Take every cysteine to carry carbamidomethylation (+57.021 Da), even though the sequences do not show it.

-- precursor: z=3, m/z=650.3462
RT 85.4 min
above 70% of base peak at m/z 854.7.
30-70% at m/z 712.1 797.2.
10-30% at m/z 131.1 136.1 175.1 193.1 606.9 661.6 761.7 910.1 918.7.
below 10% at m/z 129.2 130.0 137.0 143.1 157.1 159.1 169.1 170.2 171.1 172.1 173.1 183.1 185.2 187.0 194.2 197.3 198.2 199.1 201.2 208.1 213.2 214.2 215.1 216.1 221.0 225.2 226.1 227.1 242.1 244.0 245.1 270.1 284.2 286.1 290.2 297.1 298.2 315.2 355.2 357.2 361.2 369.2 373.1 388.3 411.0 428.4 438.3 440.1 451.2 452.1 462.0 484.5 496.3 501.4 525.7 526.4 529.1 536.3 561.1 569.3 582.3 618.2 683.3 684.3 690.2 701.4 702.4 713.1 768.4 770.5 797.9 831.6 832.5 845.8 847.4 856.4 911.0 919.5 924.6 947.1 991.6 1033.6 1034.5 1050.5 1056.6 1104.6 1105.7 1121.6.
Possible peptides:
  IQDAVTSLAWYAELGRR	very high
Molecular formula: C87H137N25O26
Precursor mass error: +0.1 ppm
Explained intensity: 51%
Bond coverage: 12 of 16
Source protein: Propionyl-CoA carboxylase beta chain (MSMEG_6391, A0R616)
Protein positions: 133-149
Species: Mycolicibacterium smegmatis
Neutral mass: 1948.017 Da
Order not fixed by the main ion series: S7-L8, W10-Y11, A12-E13, G15-R16
Marked peaks: immonium Y = 136.1 | immonium W = 159.1 | y1 = 175.1 | a2 = 214.2 | b2-NH3 = 225.2 | b2 = 242.1 | b3 = 357.2 | y3 = 388.3 | y4 = 501.4 | y16-H2O 3+ = 606.9 | y11 2+ = 661.6 | y6 = 701.4 | y12 2+ = 712.1 | y13 2+ = 761.7 | y14 2+ = 797.2 | y15 2+ = 854.7 | y16 2+ = 918.7 | y8 = 1050.5 | y9 = 1121.6

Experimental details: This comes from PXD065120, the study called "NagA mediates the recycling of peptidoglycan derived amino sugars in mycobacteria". The biological material was derived from Mycolicibacterium smegmatis. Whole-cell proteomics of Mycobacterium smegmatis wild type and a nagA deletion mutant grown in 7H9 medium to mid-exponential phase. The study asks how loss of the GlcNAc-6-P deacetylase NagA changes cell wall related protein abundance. Cells grown in 7H9 to OD600 0.8, lysed by lysozyme, bead-beating and sonication; proteins run briefly on SDS-PAGE, in-gel trypsin digestion; nanoLC on Orbitrap Fusion, HCD, label-free. Recorded for this sample: material: whole cells; medium: Middlebrook 7H9; time: mid-exponential phase (OD600 0.8); genotype: nagA deletion mutant. Protein digestion was performed with trypsin. Instrument: Orbitrap Fusion. Expect fragment mass errors of up to 0.5 m/z.